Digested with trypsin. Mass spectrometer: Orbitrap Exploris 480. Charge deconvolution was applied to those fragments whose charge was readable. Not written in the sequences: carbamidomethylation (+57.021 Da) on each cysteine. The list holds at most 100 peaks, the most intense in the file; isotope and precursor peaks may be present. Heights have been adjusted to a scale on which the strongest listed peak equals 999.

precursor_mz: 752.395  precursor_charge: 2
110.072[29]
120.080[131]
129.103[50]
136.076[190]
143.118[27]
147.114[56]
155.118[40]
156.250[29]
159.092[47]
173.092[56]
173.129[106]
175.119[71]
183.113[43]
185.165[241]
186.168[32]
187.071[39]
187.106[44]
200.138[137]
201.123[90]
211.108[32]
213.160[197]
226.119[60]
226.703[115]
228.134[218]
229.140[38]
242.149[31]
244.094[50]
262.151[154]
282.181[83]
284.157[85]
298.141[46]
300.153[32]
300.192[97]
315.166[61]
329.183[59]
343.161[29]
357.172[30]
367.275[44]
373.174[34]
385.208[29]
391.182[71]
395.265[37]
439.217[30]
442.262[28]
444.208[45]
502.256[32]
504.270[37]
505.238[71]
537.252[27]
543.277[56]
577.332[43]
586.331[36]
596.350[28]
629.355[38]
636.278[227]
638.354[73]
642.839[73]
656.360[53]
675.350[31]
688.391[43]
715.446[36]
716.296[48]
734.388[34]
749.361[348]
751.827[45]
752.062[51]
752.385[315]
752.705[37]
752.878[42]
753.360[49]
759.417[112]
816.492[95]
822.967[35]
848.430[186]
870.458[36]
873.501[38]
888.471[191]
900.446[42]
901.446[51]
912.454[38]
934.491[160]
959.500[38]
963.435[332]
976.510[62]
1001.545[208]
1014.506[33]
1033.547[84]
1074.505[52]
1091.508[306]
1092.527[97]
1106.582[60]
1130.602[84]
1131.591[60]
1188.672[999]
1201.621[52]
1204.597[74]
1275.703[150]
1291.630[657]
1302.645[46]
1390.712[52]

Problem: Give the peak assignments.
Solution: 175.119 = y1 +R; 262.151 = y2 +S; 505.238 = y4 +QD; 636.278 = y5 +M; 749.361 = y6 +L; 848.430 = y7 +V; 1091.508 = y9 +QD; 1204.597 = y10 +L; 1291.630 = y11 +S; 1390.712 = y12 +V; 213.160 = b2 +IV; 300.192 = b3 +S; 656.360 = b6 +LQD; 537.252 = y9-H2O^2+; 282.181 = b3-H2O; 395.265 = b4-H2O; 638.354 = b6-H2O; 185.165 = a2; 329.183 = int SLQ; 343.161 = int QDV; 444.208 = int SLQD; 186.168 = a2 isotope

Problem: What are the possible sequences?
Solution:
#1 IVSLQDVLMQDSR [0.99]

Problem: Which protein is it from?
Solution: Cyclin-dependent kinase 1 (CDK1, P06493), residues 63 to 75.

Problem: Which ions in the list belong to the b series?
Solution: b2, b3 and b6.